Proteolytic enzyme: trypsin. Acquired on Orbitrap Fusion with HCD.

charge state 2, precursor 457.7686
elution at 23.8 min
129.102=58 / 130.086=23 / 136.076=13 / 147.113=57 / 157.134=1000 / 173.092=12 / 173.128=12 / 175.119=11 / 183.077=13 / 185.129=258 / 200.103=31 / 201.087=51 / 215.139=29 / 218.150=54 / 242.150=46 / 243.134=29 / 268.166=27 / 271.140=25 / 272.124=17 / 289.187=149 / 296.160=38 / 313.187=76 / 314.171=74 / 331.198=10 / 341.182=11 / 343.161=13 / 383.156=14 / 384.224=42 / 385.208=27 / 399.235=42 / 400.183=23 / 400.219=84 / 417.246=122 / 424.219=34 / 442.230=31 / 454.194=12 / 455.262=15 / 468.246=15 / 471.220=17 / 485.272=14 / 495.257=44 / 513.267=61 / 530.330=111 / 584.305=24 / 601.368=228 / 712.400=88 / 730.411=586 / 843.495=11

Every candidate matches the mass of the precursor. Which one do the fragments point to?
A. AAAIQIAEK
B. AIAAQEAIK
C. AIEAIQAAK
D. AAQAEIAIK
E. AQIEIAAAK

C.

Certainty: 99%
Identified fragments:
  147.113 y1
  218.150 y2
  289.187 y3
  417.246 y4
  530.330 y5
  601.368 y6
  730.411 y7
  843.495 y8
  185.129 b2
  314.171 b3
  385.208 b4
  129.102 y1-H2O
  130.086 y1-NH3
  399.235 y4-H2O
  400.219 y4-NH3
  712.400 y7-H2O
  296.160 b3-H2O
  157.134 a2
  173.092 int(EA-CO)
  183.077 int(EA-H2O)
  200.103 int(QA)
  201.087 int(EA)
  215.139 int(IE-CO)
  242.150 int(IQ)
  243.134 int(IE)
  271.140 int(QAA)
  313.187 int(AIQ)
  384.224 int(AIQA)
  442.230 int(EAIQ)